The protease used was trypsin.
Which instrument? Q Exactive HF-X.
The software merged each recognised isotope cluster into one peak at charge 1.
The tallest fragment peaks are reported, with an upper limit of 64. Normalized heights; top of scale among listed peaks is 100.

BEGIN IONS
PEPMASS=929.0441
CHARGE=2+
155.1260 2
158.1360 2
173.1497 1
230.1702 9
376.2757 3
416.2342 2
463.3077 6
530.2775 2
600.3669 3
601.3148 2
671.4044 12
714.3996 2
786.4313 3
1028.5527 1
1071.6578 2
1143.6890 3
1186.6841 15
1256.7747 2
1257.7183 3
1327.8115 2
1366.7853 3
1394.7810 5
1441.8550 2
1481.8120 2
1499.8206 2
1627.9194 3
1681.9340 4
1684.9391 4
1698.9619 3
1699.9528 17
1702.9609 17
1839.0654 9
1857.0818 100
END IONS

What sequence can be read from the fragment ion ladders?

Precursor neutral mass is 1856.074 Da (m/z 929.0441, charge state 2+).

Stepping through the y ions from the C-terminus, beginning from water plus a proton (19.018):
y1 376.2757: +357.2579 = K(+229.16)
y2 463.3077: +87.0320 = S
y3 600.3669: +137.0592 = H
y4 671.4044: +71.0375 = A
y5 786.4313: +115.0269 = D
y6 1143.6890: +357.2577 = K(+229.16)
y7 1256.7747: +113.0857 = L/I
y8 1327.8115: +71.0368 = A
y9 1441.8550: +114.0435 = N
How far from the last y ion to MH+? 415.23 = perhaps W, or A + D, or E + G, after taking off the terminal +229.16 (order unknown)

b series, read from the N-terminus, starting from a proton (1.007):
b 416.2342: +415.2269 = perhaps W, or A + D, or E + G, after taking off the terminal +229.16 (order unknown)
b 530.2775: +114.0433 = N
b 601.3148: +71.0373 = A
b 714.3996: +113.0848 = L/I
b 1071.6578: +357.2582 = K(+229.16)
b 1186.6841: +115.0263 = D
b 1257.7183: +71.0342 = A
b 1394.7810: +137.0627 = H
b 1481.8120: +87.0310 = S
The gap from the last b ion to the whole peptide (MH+, less water) is 357.26, which corresponds to K(+229.16)

Combined: [415.2269]NALK[TMT6plex]DAHSK[TMT6plex]. These steps give only the mass of each gap. Any L could be I.

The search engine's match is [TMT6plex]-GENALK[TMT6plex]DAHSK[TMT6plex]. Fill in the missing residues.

Gap 415.2269 -> [TMT6plex]-GE (415.227)
Peptide mass: 1856.072 Da (calculated).

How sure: 0.99
Annotated peaks: tag ion at 230.1702, y1 at 376.2757, b2 at 416.2342, y2 at 463.3077, b3 at 530.2775, y3 at 600.3669, b4 at 601.3148, y4 at 671.4044, b5 at 714.3996, y5 at 786.4313, b6 at 1071.6578, y6 at 1143.6890, b7 at 1186.6841, y7 at 1256.7747, b8 at 1257.7183, y8 at 1327.8115, a9 at 1366.7853, b9 at 1394.7810, y9 at 1441.8550, b10 at 1481.8120, parent at 1857.0818